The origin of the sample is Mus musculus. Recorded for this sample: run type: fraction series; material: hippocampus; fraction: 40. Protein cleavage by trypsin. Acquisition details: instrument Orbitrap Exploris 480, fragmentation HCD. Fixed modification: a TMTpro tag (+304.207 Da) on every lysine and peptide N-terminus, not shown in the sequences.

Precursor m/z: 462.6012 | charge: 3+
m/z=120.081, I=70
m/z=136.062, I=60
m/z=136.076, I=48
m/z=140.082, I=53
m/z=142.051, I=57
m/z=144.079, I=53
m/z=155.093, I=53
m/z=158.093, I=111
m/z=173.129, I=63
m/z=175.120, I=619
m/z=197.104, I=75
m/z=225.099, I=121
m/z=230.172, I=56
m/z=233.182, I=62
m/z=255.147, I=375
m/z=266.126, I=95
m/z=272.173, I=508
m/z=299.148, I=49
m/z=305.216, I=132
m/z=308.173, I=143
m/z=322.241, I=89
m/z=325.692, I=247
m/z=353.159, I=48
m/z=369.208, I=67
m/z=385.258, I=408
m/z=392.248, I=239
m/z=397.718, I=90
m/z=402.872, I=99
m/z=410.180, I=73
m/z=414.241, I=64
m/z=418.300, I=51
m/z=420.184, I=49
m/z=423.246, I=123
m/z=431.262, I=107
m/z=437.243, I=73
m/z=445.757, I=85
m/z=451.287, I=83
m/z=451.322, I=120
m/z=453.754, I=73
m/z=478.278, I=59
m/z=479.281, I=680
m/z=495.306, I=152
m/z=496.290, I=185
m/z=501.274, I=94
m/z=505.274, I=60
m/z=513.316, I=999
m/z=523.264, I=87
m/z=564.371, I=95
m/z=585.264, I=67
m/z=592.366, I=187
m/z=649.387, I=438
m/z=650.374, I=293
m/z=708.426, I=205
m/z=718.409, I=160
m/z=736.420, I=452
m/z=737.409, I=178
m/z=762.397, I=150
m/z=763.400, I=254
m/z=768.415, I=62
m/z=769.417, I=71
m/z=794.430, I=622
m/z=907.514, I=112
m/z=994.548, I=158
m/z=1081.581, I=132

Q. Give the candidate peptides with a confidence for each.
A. SSLGSHQLPR
Confidence: secure
Close rivals: none close

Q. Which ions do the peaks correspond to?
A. y1-NH3 = 158.093, y1 = 175.120, int. SH-CO = 197.104, int. SH = 225.099, y2-NH3 = 255.147, int. HQ = 266.126, y2 = 272.173, tag ion = 305.216, y5^2 = 325.692, int. SHQ = 353.159, y6^2 = 369.208, y3 = 385.258, b1 = 392.248, y7^2 = 397.718, int. GSHQ = 410.180, b6^2 = 437.243, a2 = 451.287, b2 = 479.281, y4-H2O = 495.306, y4-NH3 = 496.290, b7^2 = 501.274, y4 = 513.316, a3 = 564.371, b3 = 592.366, b4 = 649.387, y5 = 650.374, a5 = 708.426, b5-H2O = 718.409, b5 = 736.420, y6 = 737.409, y7 = 794.430, y8 = 907.514, y9 = 994.548

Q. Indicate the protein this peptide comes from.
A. BAG family molecular chaperone regulator 3 (Bag3, Q9JLV1), residues 200 to 209.